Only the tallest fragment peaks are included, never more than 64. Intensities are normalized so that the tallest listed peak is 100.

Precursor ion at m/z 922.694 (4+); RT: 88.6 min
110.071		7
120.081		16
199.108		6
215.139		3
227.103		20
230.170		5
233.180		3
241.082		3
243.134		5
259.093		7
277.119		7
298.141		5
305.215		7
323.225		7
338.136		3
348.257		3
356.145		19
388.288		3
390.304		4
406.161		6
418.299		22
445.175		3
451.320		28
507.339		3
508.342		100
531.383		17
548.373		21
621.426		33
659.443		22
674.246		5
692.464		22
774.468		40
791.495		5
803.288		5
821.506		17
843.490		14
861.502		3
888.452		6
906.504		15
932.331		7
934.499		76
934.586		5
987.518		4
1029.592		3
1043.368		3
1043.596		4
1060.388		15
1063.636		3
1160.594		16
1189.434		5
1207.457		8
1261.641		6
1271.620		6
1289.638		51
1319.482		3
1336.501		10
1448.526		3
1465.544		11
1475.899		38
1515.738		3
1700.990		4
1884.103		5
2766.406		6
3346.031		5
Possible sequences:
- [TMTpro]-ILQDC[Carbamidomethyl]PEEPEAM[Oxidation]NDEEQFEEIEAIGK[TMTpro], high, 99%
Modified residues: a TMTpro tag on the N-terminus, carbamidomethylation on C5, oxidation on M12 and a TMTpro tag on K26; Calculated monoisotopic mass: 3686.7465 Da; Share of listed intensity explained: 73%; Protein's organism: Rattus norvegicus; Precursor neutral mass: 3686.747 Da; Stretches of unproven order: P6-E7, P9-E10, A11-E19
Peak assignments:
  120.08 imm F
  199.11 int(PE-CO)
  215.14 int(EI-CO)
  227.10 int(PE)
  241.08 int(EE-H2O)
  243.13 int(EI)
  259.09 int(EE)
  277.12 int(FE)
  298.14 int(PEA)
  305.22 cleaved tag
  338.14 int(PEE-H2O)
  356.15 int(PEE)
  390.30 a1
  406.16 int(FEE)
  418.30 b1
  445.18 int(PEAM[Oxidation])
  451.32 y1
  508.34 y2
  531.38 b2
  621.43 y3
  659.44 b3
  674.25 int(PEAM[Oxidation]ND)
  692.46 y4
  774.47 b4
  821.51 y5
  906.50 a5
  934.50 b5
  934.59 y6
  1063.64 y7
  1160.59 b7
  1261.64 a8
  1271.62 b8-H2O
  1289.64 b8
  1515.74 b10

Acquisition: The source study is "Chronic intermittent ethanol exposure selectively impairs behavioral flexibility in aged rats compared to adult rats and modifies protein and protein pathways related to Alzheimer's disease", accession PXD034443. Organism(s): Rattus norvegicus. Recorded for this sample: material: hippocampus; time: aged (70 weeks old at start); tmt mix: ethanol gavage and water gavage rats; fraction: 9. Cleavage enzyme: trypsin. The measurements were made on Q Exactive HF.